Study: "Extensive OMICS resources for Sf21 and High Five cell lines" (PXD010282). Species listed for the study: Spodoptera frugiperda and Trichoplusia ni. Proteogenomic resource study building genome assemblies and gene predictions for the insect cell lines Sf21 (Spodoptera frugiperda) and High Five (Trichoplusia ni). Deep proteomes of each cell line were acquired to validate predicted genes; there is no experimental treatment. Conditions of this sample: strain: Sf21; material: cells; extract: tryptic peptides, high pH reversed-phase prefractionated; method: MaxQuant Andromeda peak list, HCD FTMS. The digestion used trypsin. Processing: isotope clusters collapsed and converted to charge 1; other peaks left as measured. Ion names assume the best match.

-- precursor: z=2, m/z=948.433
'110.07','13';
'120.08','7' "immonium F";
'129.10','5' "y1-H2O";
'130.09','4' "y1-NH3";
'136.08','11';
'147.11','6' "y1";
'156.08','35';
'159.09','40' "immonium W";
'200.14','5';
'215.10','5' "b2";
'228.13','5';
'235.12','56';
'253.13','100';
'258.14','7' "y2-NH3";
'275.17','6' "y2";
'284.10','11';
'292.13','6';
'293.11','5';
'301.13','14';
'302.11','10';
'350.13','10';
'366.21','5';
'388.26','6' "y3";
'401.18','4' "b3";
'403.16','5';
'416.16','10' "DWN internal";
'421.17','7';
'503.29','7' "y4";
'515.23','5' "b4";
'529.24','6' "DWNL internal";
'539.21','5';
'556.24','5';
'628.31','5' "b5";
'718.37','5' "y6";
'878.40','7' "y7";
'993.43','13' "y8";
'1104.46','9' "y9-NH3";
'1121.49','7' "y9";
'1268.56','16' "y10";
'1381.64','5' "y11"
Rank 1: VDWNLFQDC[Carbamidomethyl]SQDLQK
Estimated confidence: firm, 99%
Modifications: carbamidomethylation on C9 | Monoisotopic mass: 1894.8520 Da | Cleavages seen: 12 of 14 | Residues whose order the peaks leave open: V1-D2, S10-Q11